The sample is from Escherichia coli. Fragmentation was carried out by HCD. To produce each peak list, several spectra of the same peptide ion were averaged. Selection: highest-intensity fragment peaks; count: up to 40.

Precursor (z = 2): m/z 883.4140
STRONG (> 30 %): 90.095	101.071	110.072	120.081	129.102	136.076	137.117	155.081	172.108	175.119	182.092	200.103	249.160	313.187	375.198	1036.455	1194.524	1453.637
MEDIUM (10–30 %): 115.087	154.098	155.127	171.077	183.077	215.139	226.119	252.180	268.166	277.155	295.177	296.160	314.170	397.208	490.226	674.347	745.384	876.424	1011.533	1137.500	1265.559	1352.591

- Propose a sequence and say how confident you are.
  QAITSAGTGCMAALDAER, almost certain

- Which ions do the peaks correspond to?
  375.20,y3
200.10,b2
1194.52,y12
175.12,y1
182.09,b2-H2O
172.11,a2
313.19,b3
1036.46,y10
1453.64,y15
101.07,a1
1352.59,y14
1265.56,y13
296.16,b3-NH3
1137.50,y11
397.21,b4-NH3
215.14,int(IT)
745.38,y7
674.35,y6
490.23,y4
295.18,b3-H2O
183.08,b2-NH3
876.42,y8

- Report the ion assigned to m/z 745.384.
  The peak at m/z 745.384 is y7: the last 7 residues (AALDAER), charge 1+.

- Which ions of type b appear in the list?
  b2 and b3.